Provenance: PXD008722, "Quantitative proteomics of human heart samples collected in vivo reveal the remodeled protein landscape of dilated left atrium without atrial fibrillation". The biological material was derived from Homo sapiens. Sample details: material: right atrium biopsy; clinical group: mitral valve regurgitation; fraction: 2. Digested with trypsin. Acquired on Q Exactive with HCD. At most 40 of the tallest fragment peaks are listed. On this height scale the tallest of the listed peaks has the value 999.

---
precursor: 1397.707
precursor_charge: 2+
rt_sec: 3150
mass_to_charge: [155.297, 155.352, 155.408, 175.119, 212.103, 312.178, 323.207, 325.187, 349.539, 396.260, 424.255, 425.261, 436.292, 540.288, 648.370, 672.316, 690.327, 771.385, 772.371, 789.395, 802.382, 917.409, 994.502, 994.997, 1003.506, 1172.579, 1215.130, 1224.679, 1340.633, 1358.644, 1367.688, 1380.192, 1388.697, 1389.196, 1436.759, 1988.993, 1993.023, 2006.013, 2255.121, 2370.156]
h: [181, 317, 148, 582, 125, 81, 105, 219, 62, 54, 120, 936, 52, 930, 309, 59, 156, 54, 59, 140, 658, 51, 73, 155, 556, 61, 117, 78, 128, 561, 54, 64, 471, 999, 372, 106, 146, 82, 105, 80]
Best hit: SFMPNLVPPKIPDGERVDFDDIHR [high]
Calculated monoisotopic mass: 2793.3908 Da; Explained intensity: 91%; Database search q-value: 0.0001; Organism: Homo sapiens; Measured neutral mass: 2793.399 Da; Order not fixed by the main ion series: S1-M3, P4-L6, P8-I11, P12-D13, G14-E15, R16-V17, F19-D20
Identified fragments: 1389.196 = p-NH3^2 | 425.261 = y3 | 540.288 = y4 | 802.382 = y6 | 175.119 = y1 | 1358.644 = y11 | 1003.506 = y17^2 | 1388.697 = p-H2O^2 | 1436.759 = b13 | 648.370 = int PPKIPD | 325.187 = int PNL | 690.327 = b6 | 994.997 = y17-NH3^2 | 1993.023 = b18 | 789.395 = b7 | 1340.633 = y11-H2O | 212.103 = int PN | 424.255 = int PNLV | 1215.130 = y21^2 | 1988.993 = y17-NH3 | 323.207 = int PPK | 2255.121 = b20 | 2006.013 = y17 | 312.178 = y2 | 2370.156 = b21 | 1224.679 = b11 | 994.502 = y17-H2O^2 | 1172.579 = y9 | 772.371 = b7-NH3 | 672.316 = b6-H2O | 771.385 = b7-H2O | 436.292 = int PPKI | 917.409 = y7